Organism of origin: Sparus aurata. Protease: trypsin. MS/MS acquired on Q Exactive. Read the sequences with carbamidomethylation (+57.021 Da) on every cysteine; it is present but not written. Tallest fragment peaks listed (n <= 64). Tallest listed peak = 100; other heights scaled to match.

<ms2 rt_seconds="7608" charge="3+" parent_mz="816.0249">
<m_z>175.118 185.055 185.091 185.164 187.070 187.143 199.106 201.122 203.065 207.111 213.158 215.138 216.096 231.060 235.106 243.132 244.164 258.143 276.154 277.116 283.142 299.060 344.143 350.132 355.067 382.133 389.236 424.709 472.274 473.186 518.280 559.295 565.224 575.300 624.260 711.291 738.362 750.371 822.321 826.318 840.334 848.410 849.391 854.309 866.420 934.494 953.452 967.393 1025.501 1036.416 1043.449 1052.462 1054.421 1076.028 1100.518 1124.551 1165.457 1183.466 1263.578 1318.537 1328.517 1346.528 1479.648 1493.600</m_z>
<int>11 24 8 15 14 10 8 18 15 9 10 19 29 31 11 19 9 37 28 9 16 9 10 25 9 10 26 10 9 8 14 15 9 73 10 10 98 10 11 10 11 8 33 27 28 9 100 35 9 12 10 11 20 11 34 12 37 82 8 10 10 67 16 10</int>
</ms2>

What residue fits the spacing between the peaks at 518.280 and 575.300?
The match is glycine (G): gap 57.020, residue mass 57.021.

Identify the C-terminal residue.
Lysine, K.

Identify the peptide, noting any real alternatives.
DDIEEDHLSEYFSQYGEIEK, 99%

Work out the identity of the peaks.
187.070: GE internal
201.122: LS internal
203.065: a2
207.111: FS-CO internal
215.138: IE-CO internal
216.096: SQ internal
231.060: b2
235.106: FS internal
243.132: IE internal
258.143: y2-H2O
276.154: y2
344.143: b3
350.132: YGE internal
382.133: EDH internal
389.236: y3
424.709: y7-H2O²⁺
473.186: b4
518.280: y4
575.300: y5
738.362: y6
826.318: a7
848.410: y7-H2O
849.391: y7-NH3
854.309: b7
866.420: y7
953.452: y8
967.393: b8
1036.416: b9-H2O
1043.449: y17-NH3²⁺
1054.421: b9
1100.518: y9
1165.457: b10-H2O
1183.466: b10
1263.578: y10
1318.537: a11
1328.517: b11-H2O
1346.528: b11
1479.648: y12
1493.600: b12

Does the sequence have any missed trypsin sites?
No site was missed.

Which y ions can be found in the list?
y2, y3, y4, y5, y6, y7, y8, y9, y10 and y12.

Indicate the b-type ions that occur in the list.
b2, b3, b4, b7, b8, b9, b10, b11 and b12.